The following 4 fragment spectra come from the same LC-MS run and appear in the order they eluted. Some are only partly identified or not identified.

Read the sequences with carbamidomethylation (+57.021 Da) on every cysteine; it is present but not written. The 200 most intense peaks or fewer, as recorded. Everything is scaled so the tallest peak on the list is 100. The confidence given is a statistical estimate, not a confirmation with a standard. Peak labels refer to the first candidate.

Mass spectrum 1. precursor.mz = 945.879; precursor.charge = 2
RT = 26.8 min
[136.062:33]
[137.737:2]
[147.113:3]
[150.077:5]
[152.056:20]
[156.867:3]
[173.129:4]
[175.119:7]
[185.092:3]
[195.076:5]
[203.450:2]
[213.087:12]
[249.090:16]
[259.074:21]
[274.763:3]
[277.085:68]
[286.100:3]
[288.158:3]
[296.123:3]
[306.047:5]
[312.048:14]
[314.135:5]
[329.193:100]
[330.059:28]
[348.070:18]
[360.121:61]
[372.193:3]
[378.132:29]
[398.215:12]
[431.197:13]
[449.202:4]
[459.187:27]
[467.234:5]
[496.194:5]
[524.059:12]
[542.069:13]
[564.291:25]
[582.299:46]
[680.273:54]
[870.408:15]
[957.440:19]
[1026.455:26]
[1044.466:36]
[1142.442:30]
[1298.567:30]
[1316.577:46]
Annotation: 175.119 y1 +R; 329.193 y3 +PG; 496.194 y4 +S(ph); 680.273 y6 +PS; 1142.442 y11; 277.085 b2 +M(ox)E; 378.132 b3 +T; 398.215 y4-H3PO4; 582.299 y6-H3PO4; 870.408 y9-H3PO4; 957.440 y10-H3PO4; 1044.466 y11-H3PO4; 1316.577 y14-H3PO4; 213.087 b2-CH4SO; 259.074 b2-H2O; 314.135 b3-CH4SO; 360.121 b3-H2O; 459.187 b4-H2O; 249.090 a2; 185.092 int PS
Match: M(ox)ETVSNASSSSNPSS(ph)PGR - 0.99

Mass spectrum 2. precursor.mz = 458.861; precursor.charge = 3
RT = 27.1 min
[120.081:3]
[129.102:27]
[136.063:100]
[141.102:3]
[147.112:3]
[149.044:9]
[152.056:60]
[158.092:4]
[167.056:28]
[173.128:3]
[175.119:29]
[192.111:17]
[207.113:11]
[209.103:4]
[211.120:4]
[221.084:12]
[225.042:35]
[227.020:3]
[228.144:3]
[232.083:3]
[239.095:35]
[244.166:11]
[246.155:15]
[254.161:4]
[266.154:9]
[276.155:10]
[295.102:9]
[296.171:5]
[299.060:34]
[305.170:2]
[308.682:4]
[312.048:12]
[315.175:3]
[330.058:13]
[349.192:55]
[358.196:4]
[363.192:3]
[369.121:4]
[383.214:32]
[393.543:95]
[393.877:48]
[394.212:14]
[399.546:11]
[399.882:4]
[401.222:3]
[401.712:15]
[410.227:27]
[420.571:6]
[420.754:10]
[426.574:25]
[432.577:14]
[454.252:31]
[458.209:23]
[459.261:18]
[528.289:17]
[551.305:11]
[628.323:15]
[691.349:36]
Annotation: 175.119 y1 +R; 246.155 y2 +A; 383.214 y3 +H; 192.111 y3^2+; 454.252 y4 +A; 551.305 y5 +P; 276.155 y5^2+; 228.144 b2 +AR; 158.092 y1-NH3; 211.120 b2-NH3
Match: ARVSY(ph)S(ph)PAHAR - 0.45 or ARVS(ph)Y(ph)SPAHAR - 0.45 or ARVS(ph)YS(ph)PAHAR - 0.10

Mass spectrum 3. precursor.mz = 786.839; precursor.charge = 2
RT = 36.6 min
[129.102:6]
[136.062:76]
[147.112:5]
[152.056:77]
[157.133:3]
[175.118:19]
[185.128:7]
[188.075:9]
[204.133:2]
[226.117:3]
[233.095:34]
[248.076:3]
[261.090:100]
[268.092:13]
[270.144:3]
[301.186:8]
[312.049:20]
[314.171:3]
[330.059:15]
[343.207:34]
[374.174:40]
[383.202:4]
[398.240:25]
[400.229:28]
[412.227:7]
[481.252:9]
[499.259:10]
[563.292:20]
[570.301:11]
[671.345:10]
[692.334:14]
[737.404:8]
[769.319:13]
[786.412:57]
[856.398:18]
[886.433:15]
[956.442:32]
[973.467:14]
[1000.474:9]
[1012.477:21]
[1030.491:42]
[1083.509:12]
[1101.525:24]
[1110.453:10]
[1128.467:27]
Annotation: 175.118 y1 +R; 343.207 y3 +PA; 769.319 y7; 1128.467 y11; 261.090 b2 +ME; 374.174 b3 +L; 412.227 y4-H3PO4; 499.259 y5-H3PO4; 570.301 y6-H3PO4; 671.345 y7-H3PO4; 886.433 y9-H3PO4; 973.467 y10-H3PO4; 1030.491 y11-H3PO4; 1110.453 y11-H2O; 1101.525 y12-H3PO4; 233.095 a2; 157.133 int LA-CO; 185.128 int LA; 314.171 int ELA
Match: MELAGSNTTASS(ph)PAR - 0.95

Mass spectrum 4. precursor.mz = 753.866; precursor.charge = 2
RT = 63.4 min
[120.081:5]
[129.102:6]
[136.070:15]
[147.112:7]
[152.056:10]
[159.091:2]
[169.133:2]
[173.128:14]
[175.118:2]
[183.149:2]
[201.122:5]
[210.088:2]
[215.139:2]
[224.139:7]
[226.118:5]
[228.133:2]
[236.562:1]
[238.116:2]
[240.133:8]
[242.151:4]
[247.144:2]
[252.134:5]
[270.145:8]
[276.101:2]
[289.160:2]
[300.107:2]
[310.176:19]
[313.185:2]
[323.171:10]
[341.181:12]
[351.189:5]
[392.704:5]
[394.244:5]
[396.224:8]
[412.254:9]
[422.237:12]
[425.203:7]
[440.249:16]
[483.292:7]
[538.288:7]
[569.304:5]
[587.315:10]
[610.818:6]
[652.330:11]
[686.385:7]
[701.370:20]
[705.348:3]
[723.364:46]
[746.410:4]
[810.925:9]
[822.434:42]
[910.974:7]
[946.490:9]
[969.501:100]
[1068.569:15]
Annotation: 147.112 y1 +K; 310.176 y2 +Y; 425.203 y3 +D; 538.288 y4 +L; 652.330 y5 +N; 723.364 y6 +A; 822.434 y7 +V; 969.501 y8 +F; 1068.569 y9 +V; 129.102 y1-H2O; 705.348 y6-H2O; 240.133 b3-H3PO4; 341.181 b4-H3PO4; 440.249 b5-H3PO4; 587.315 b6-H3PO4; 686.385 b7-H3PO4; 173.128 int TV-CO; 201.122 int TV; 228.133 int NL; 247.144 int VF; 120.081 Imm-F
Match: LGS(ph)TVFVANLDYK - 0.85 or LGST(ph)VFVANLDYK - 0.10

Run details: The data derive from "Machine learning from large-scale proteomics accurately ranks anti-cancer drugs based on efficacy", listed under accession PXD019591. The material is from Homo sapiens. Enzyme used for proteolysis: trypsin. For these measurements the instrument was Q Exactive Plus.